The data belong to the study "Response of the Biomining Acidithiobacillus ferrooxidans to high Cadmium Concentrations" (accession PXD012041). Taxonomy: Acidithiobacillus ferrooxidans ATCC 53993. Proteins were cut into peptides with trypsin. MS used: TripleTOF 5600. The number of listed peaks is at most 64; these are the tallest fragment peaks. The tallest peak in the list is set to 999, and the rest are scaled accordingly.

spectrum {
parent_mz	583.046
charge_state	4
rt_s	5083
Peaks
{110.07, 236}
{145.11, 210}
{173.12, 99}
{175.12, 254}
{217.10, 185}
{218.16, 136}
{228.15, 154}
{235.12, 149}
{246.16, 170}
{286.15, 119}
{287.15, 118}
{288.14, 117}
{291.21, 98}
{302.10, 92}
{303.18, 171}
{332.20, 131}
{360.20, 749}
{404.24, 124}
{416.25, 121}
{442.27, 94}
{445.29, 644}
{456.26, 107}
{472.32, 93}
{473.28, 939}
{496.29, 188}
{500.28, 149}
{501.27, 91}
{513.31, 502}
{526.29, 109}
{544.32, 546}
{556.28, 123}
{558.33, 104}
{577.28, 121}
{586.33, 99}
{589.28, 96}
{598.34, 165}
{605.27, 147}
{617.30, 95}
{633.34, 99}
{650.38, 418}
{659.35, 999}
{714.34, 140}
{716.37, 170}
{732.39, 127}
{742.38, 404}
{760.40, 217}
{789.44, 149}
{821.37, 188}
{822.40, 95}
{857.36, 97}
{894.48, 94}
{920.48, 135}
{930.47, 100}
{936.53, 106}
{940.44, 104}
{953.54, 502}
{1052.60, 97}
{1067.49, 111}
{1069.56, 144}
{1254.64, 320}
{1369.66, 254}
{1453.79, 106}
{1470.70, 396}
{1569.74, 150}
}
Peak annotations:
y1 +R 175.12
y3 +LQ 416.25
y4 +P 513.31
y5 +H 650.38
y7 +FR 953.54
y10 +ADD 1254.64
y11 +D 1369.66
y12 +T 1470.70
b1 +(itraq4)-T 246.16
b2 +G 303.18
b3 +G 360.20
b4 +L 473.28
b5 +A 544.32
b6 +D 659.35
b7 +T 760.40
y2-17 286.15
y4-17 496.29
y5-17 633.34
y6-17 789.44
y7-17 936.53
b7-18 742.38
a1 218.16
a3 332.20
a4 445.29
internal-HP 235.12
internal-DAD 302.10
Imm-H 110.07
intact tag 145.11
First choice: (itraq4)-TGGLADTVTDADDFRHPLQR
Confidence in the match: high, 99%
Modified residues: an iTRAQ 4-plex tag on the N-terminus
Formula: C96[13C]3H157N30[15N]O34
Matched intensity: 68%
Bonds covered: 15 of 19
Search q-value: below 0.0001
Measured neutral mass: 2328.155 Da
Residues the ladder does not order: A11-D13, F14-R15, L18-Q19